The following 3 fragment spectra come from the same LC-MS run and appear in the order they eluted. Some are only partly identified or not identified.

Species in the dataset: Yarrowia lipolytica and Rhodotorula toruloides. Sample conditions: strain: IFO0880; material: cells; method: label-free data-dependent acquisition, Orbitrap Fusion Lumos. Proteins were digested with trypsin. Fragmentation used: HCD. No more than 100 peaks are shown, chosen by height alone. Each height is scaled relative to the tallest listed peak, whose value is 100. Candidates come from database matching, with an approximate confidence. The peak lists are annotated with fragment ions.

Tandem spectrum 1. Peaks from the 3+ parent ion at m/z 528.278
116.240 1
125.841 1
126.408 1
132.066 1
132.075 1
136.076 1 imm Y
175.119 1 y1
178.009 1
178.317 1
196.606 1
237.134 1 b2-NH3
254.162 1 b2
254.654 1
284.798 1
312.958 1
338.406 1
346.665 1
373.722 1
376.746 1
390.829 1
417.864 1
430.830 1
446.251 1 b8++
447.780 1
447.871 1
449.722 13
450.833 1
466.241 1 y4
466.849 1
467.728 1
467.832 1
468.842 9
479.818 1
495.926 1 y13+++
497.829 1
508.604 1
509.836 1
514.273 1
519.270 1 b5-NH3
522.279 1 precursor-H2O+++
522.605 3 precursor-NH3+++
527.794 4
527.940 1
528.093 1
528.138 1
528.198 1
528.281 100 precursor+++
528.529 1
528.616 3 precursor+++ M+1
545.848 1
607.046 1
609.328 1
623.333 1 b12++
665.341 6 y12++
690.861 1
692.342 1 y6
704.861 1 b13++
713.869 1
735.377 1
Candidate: PRPGQAQRPEGAYR
ID confidence: 0.90

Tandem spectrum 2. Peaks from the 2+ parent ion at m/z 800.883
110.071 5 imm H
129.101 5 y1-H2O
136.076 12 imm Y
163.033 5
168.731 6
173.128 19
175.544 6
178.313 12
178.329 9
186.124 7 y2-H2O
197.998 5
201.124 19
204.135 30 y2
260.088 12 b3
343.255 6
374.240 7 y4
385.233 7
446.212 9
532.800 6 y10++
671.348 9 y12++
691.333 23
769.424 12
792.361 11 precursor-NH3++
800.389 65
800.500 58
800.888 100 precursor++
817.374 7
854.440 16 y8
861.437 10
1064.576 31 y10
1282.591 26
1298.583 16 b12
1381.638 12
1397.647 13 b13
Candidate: SGDYNPLHIDDAVGK
ID confidence: 0.90

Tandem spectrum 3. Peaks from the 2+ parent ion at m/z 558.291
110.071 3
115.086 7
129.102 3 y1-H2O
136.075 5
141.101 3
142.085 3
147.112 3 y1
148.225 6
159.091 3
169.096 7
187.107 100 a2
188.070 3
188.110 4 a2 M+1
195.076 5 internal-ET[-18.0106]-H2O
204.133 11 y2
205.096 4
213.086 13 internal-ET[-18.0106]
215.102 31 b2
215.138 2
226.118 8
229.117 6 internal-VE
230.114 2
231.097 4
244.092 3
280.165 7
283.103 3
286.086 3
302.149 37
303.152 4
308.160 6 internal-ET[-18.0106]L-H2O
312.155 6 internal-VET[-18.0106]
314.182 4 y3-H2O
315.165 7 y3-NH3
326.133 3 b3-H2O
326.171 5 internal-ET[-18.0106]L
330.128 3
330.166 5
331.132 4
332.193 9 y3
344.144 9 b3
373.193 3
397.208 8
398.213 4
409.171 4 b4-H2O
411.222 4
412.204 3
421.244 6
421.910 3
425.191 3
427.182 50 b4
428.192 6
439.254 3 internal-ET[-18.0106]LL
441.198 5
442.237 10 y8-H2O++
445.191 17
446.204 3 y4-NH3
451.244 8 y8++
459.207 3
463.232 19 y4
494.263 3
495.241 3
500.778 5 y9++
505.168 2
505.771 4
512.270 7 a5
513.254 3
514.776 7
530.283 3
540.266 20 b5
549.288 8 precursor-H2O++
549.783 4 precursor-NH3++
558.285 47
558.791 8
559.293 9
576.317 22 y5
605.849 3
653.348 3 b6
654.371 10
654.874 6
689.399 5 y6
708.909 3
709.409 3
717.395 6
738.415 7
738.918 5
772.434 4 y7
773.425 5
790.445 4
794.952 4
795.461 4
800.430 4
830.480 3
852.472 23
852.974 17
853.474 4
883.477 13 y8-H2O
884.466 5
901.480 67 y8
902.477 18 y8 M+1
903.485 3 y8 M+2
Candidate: DVET[-18.0106]LLMQGK
ID confidence: 0.60
Competing matches: DVE[-18.0106]TLLMQGK (confidence 0.30)
Positional isomers that this scan does not fully resolve.